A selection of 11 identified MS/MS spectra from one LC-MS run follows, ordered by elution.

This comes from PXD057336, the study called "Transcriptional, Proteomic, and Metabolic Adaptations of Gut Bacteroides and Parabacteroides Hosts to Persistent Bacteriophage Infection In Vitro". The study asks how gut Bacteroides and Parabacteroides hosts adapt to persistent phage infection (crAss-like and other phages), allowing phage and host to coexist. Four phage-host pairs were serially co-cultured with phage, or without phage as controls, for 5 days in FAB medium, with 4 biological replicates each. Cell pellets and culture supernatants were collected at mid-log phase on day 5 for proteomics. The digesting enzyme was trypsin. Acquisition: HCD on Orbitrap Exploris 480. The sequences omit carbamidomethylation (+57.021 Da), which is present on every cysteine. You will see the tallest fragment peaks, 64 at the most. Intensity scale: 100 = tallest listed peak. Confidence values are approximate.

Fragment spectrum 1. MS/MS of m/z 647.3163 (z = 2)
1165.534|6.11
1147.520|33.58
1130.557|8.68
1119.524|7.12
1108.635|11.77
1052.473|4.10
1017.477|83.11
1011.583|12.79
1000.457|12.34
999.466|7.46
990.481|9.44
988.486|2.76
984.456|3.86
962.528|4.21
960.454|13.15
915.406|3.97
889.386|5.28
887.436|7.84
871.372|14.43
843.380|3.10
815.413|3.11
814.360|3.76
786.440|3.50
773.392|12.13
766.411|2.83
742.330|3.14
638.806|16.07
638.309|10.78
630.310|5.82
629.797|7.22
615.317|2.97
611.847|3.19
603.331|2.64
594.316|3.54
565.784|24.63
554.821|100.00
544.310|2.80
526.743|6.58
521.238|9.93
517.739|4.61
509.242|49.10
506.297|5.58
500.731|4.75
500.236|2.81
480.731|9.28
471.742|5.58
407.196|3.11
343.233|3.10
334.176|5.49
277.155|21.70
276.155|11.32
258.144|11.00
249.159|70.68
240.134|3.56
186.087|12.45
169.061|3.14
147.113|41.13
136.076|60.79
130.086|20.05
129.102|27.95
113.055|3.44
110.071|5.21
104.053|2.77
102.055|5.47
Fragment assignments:
y1 +K 147.113
y2 +E 276.155
y3 +M 407.196
y4 +N 521.238
y8 960.454
y8++ 480.731
y9 +G 1017.477
y9++ 509.242
y10 +L 1130.557
y10++ 565.784
b2 +YL 277.155
b3 +G 334.176
b7 773.392
b8 +N 887.436
b10 +ME 1147.520
y1-H2O 129.102
y1-NH3 130.086
y2-H2O 258.144
y9-H2O 999.466
y9-H2O++ 500.236
b9-H2O 1000.457
a2 249.159
a10 1119.524
precursor-H2O++ 638.309
precursor-NH3++ 638.806
Imm-E 102.055
Imm-M 104.053
Imm-Y 136.076
Sequence: YLGPARDNMEK
Probability: 99%
Could also be: nothing close
PTMs: none
Formula: C55H88N16O18S
Theoretical neutral mass: 1292.6183 Da
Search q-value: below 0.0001
Probable second peptide in the scan: ANPPKEIGGSPVK/2 at m/z 647.36, with b2 186.087, y3 343.233, y6 544.310, y8 786.440, y10 1011.583, y11 1108.635

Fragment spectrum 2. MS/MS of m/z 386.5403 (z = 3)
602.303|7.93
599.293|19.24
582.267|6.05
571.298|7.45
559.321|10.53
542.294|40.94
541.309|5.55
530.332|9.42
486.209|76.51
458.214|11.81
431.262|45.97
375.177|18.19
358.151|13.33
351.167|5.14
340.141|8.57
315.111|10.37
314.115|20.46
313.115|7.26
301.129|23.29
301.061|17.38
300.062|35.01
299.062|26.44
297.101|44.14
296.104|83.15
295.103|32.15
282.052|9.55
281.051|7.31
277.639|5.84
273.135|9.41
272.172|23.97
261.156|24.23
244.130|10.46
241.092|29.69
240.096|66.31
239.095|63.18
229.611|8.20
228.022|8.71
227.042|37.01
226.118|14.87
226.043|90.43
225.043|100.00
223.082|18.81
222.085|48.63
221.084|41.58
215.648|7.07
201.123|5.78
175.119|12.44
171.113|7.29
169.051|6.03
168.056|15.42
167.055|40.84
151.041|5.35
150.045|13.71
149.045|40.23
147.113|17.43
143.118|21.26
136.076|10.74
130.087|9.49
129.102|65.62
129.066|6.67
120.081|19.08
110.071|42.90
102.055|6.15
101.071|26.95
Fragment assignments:
y1 +K 147.113
y2 +N 261.156
y4 +GL 431.262
y5 +Q 559.321
b2 +HY 301.129
b3 +G 358.151
b4 +Q 486.209
b5 +L 599.293
y1-H2O 129.102
y1-NH3 130.087
y2-NH3 244.130
y5-NH3 542.294
b3-H2O 340.141
b5-NH3 582.267
a2 273.135
a4 458.214
a5 571.298
Imm-Q 101.071
Imm-H 110.071
Imm-Y 136.076
Sequence: HYGQLQGLNK
Probability: 99%
Could also be: nothing close
PTMs: none
Formula: C51H80N16O15
Theoretical neutral mass: 1156.5989 Da
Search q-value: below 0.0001

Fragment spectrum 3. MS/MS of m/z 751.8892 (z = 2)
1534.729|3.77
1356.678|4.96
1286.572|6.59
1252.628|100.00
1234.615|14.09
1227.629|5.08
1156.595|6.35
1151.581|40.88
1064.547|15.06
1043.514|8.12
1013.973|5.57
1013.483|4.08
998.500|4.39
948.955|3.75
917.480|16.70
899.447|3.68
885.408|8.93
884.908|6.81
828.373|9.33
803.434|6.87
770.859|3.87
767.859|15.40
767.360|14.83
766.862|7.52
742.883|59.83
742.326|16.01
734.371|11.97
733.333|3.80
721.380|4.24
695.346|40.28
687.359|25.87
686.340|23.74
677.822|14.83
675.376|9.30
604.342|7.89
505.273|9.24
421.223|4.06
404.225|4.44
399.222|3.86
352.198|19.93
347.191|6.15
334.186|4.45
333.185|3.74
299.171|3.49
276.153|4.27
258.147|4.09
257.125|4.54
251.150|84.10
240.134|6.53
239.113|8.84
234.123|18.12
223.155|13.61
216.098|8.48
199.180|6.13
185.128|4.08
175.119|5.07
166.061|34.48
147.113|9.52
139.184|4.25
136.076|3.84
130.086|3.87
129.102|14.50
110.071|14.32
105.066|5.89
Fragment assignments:
y1 +R 175.119
y3 +TG 333.185
y4 +A 404.225
y5 +T 505.273
y6 +V 604.342
y7 +A 675.376
y8 +Q 803.434
y9 +N 917.480
y10 +F 1064.547
y11 +S 1151.581
y12 +T 1252.628
y13++ +H 695.346
b2 +IH 251.150
b3 +T 352.198
b9 998.500
y12-H2O 1234.615
y13-H2O++ 686.340
b3-H2O 334.186
b4-H2O 421.223
a2 223.155
precursor-H2O++ 742.883
internal-HT 239.113
internal-QAV 299.171
Imm-H 110.071
Sequence: IHTSFNQAVTATGR
Probability: 99%
Could also be: nothing close
PTMs: none
Formula: C64H103N21O21
Theoretical neutral mass: 1501.7637 Da
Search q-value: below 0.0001

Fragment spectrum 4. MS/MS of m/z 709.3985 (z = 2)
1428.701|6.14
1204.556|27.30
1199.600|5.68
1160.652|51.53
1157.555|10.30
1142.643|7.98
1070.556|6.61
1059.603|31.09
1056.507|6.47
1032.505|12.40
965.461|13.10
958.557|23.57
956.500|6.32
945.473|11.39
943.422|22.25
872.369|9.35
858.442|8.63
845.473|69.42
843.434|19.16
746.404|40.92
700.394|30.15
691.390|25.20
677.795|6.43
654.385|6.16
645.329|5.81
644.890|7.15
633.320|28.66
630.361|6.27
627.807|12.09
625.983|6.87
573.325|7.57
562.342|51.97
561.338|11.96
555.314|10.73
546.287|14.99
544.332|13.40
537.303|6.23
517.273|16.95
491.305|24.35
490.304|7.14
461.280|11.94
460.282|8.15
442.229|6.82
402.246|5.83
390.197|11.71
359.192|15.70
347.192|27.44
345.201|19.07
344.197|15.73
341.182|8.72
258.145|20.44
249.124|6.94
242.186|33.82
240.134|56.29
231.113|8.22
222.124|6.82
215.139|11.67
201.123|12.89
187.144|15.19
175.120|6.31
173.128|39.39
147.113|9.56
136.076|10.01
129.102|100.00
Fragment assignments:
y1 +K 147.113
y3 +NE 390.197
y5 +GV 546.287
y6 +S 633.320
y7 +L 746.404
y8 +V 845.473
y9 +I 958.557
y10 +T 1059.603
y11 +T 1160.652
b2 +EK 258.145
b3 +T 359.192
b5 +TI 573.325
b11 1142.643
y1-H2O 129.102
b2-H2O 240.134
b3-H2O 341.182
b4-H2O 442.229
b5-H2O 555.314
b6-H2O 654.385
precursor-H2O++ 700.394
Sequence: EKTTIVLSGVNEK
Probability: 99%
Could also be: nothing close
PTMs: none
Formula: C61H108N16O22
Theoretical neutral mass: 1416.7824 Da
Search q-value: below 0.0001
Probable second peptide in the scan: LTGDSSNNIDLNR/2 at m/z 709.85, with y1 175.120, b2 215.139, y3 402.246, y4 517.273, y5 630.361, y7 858.442, y8 945.473, y9 1032.505, y11 1204.556

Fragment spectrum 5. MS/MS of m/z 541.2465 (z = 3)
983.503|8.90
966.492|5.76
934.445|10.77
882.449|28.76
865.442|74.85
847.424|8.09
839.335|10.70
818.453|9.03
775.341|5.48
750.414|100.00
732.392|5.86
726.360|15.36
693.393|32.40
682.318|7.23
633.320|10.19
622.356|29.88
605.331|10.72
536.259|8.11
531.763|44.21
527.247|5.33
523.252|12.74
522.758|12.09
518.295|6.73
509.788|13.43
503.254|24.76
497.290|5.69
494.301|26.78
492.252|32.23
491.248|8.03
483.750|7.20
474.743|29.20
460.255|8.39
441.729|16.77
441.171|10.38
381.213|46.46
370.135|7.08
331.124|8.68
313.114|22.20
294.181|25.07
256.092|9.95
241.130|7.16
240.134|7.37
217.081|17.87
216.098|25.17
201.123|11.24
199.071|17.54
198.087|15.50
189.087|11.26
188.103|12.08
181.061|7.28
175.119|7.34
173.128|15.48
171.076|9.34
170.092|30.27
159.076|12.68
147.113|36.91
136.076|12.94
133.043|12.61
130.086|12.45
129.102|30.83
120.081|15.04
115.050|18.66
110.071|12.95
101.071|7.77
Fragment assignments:
y1 +R 175.119
y4 +TLE 518.295
y5 +D 633.320
y6 +V 732.392
y7 +D 847.424
y8 +S 934.445
y9++ +H 536.259
y9-H2O++ 527.247
a1 133.043
Imm-H 110.071
Imm-Y 136.076
Sequence: CNYIHSDVDTLER
Probability: 90%
Could also be: nothing close
PTMs: only the fixed ones
Formula: C67H104N20O25S
Theoretical neutral mass: 1620.7202 Da
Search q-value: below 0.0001
Probable second peptide in the scan: GGTDGAQLSFK/2 at m/z 540.77, with b2 115.050, y1 147.113, b3 216.098, y2 294.181, b4 331.124, y3 381.213, y4 494.301, y5 622.356, y6 693.393, y7 750.414, y8 865.442, y9 966.492

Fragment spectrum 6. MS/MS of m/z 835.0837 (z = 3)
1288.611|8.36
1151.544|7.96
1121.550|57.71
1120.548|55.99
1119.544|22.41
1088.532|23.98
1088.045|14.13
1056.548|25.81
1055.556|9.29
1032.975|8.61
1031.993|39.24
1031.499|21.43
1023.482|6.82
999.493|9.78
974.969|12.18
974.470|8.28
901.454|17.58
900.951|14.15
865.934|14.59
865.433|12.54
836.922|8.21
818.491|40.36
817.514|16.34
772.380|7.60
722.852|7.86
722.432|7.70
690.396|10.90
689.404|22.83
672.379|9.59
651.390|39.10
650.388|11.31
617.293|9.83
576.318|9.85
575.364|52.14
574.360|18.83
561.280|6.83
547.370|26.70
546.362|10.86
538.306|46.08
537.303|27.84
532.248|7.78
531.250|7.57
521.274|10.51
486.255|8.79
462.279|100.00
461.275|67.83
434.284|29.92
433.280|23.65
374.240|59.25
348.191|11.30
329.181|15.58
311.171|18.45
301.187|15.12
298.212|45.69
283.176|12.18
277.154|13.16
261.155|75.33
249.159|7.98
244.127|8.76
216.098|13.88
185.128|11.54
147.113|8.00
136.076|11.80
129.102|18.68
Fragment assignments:
y1 +K 147.113
y12 1151.544
y13 +H 1288.611
y15++ +GV 722.852
y16++ +V 772.380
y18++ +SV 865.433
y19++ +A 900.951
y20++ +M(ox) 974.470
y21++ +N 1031.499
b3 +AGS 216.098
b4 +I 329.181
y1-H2O 129.102
y5-H2O 521.274
y21-CH4SO++ 999.493
b4-H2O 311.171
a4 301.187
Imm-Y 136.076
y18++ 13C 865.934
y19++ 13C 901.454
y20++ 13C 974.969
y21++ 13C 1031.993
Sequence: AGSIINM(ox)ASVVGVHGNAGQANYAASK
Probability: 90%
Could also be: nothing close
PTMs: oxidation on M7
Formula: C105H171N33O36S
Theoretical neutral mass: 2502.2285 Da
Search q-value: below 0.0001

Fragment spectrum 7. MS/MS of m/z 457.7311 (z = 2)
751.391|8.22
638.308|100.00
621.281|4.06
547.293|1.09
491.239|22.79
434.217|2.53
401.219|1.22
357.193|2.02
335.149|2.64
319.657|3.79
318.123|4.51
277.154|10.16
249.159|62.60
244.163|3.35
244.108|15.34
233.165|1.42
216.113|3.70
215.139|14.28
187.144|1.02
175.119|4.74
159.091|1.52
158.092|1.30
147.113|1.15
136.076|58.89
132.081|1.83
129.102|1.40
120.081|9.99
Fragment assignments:
y1 +R 175.119
y2 +C 335.149
y3 +V 434.217
y4 +G 491.239
y5 +F 638.308
y5++ 319.657
y6 +I 751.391
b2 +YI 277.154
y1-NH3 158.092
y2-NH3 318.123
y5-NH3 621.281
a2 249.159
Imm-F 120.081
Imm-Y 136.076
Sequence: YIFGVCR
Probability: 99%
Could also be: nothing close
PTMs: only the fixed ones
Formula: C42H63N11O10S
Theoretical neutral mass: 913.4480 Da
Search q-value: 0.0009

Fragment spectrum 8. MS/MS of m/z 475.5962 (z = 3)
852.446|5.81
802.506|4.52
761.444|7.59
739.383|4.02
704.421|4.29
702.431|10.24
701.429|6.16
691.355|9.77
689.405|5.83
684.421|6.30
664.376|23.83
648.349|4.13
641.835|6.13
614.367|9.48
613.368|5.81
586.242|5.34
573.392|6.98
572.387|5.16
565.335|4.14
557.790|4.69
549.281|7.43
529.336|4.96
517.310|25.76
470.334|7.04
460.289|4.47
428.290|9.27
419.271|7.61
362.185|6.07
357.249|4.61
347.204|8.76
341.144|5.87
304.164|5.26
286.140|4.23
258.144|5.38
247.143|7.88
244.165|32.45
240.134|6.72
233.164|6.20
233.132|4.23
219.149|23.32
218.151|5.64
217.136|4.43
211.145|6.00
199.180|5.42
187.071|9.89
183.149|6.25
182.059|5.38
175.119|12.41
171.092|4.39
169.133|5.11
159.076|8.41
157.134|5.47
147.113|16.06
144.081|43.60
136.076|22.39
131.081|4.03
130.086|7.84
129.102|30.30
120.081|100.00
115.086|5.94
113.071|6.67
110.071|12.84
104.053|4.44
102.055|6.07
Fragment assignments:
y1 +K 147.113
y2 +P 244.165
y3 +I 357.249
y4 +L 470.334
b2 +TG 159.076
b6 586.242
y1-H2O 129.102
y1-NH3 130.086
a2 131.081
Sequence: TGSPQDANAILIPK
Probability: 90%
Could also be: nothing close
PTMs: none
Formula: C62H105N17O21
Theoretical neutral mass: 1423.7671 Da
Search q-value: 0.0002

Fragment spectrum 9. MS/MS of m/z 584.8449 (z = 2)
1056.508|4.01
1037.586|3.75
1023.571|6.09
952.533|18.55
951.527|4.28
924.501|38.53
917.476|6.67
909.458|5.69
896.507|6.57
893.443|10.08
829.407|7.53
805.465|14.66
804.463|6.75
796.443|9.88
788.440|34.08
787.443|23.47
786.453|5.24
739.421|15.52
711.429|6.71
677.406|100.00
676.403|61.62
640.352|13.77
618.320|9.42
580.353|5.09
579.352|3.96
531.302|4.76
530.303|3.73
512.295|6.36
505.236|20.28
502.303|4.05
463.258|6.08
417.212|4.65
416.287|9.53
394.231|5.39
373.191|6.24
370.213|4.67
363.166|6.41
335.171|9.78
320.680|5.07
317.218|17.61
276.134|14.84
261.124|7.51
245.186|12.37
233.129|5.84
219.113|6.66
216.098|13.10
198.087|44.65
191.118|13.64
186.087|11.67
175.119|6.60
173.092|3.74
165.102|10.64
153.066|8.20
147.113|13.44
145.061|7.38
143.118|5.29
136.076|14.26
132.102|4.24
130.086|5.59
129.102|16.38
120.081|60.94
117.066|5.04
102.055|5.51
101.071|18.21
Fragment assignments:
y1 +L 132.102
y2 +L 245.186
b4 512.295
b5 +Q 640.352
b5++ 320.680
b6 +V 739.421
b6++ 370.213
b7 +G 796.443
b8 +Q 924.501
b9 +L 1037.586
a6 711.429
a8 896.507
Imm-Q 101.071
Sequence: NRLQQVGQLL
Probability: 90%
Could also be: nothing close
PTMs: none
Formula: C50H89N17O15
Theoretical neutral mass: 1167.6724 Da
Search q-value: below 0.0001
Probable second peptide in the scan: GSAFQPYVGLK/2 at m/z 583.81, with b2 145.061, y1 147.113, b3 216.098, y3 317.218, b4 363.166, y4 416.287, y5 579.352, y6 676.403, y7 804.463, y8 951.527

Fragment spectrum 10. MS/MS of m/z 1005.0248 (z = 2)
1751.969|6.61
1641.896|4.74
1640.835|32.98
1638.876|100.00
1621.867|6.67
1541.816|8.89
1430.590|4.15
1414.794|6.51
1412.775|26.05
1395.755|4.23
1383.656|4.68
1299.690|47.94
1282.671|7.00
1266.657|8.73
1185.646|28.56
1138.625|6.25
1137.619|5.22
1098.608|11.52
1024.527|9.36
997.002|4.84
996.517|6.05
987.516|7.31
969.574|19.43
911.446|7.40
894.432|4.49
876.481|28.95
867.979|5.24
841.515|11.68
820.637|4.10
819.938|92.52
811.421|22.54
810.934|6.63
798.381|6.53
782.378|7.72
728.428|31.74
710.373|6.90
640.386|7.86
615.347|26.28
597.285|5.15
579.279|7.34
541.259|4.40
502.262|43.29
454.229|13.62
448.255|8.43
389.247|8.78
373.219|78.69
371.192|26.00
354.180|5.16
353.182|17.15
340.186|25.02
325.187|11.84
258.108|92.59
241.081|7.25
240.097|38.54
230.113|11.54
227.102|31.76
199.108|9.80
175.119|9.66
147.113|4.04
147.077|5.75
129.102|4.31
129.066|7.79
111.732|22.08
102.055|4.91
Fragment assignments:
y1 +R 175.119
y3 +PT 373.219
y4 +E 502.262
y5 +L 615.347
y6 +L 728.428
y7 +I 841.515
y8 +Q 969.574
y9 +E 1098.608
y10 +S 1185.646
y11 +N 1299.690
y12 +L 1412.775
y13 +E 1541.816
y14 +P 1638.876
y14++ 819.938
y15++ +L 876.481
b2 +EQ 258.108
b3 +L 371.192
b5 +PE 597.285
b6 +L 710.373
b8 +NS 911.446
y11-NH3 1282.671
y12-NH3 1395.755
y14-H2O++ 810.934
y14-NH3++ 811.421
b2-H2O 240.097
b2-NH3 241.081
b3-H2O 353.182
b5-H2O 579.279
a1 102.055
a2 230.113
precursor-NH3++ 996.517
internal-PT 199.108
internal-PE 227.102
internal-LPE 340.186
internal-PELN 454.229
internal-PELNS 541.259
Sequence: EQLPELNSEQILLEPTR
Probability: 90%
Could also be: nothing close
PTMs: none
Formula: C87H145N23O31
Theoretical neutral mass: 2008.0477 Da
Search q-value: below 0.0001

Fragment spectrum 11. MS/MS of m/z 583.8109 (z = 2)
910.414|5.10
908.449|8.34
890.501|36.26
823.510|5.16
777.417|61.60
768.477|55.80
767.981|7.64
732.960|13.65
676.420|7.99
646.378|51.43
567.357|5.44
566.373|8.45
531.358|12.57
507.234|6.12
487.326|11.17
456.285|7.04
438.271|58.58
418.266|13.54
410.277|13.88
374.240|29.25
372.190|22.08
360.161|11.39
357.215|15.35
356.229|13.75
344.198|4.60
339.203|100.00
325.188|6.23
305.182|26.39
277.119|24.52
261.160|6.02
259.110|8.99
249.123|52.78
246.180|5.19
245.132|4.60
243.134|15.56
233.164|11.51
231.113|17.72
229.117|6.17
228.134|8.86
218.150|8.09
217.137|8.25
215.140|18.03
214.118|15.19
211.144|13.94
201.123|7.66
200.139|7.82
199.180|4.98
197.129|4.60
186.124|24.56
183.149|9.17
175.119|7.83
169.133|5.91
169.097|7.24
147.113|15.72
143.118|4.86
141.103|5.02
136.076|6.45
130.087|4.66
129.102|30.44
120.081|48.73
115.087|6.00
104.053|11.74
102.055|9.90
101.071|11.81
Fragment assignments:
y1 +K 147.113
y2 +A 218.150
y3 +S 305.182
y4 +L 418.266
y6 +DI 646.378
y7 +M 777.417
y8 +L 890.501
b2 +EF 277.119
y1-H2O 129.102
y1-NH3 130.087
y2-H2O 200.139
y2-NH3 201.123
b2-H2O 259.110
b3-H2O 372.190
a1 102.055
a2 249.123
internal-LMD 360.161
Imm-M 104.053
Imm-F 120.081
Sequence: EFLMDILSAK
Probability: 99%
Could also be: nothing close
PTMs: none
Formula: C53H87N11O16S
Theoretical neutral mass: 1165.6053 Da
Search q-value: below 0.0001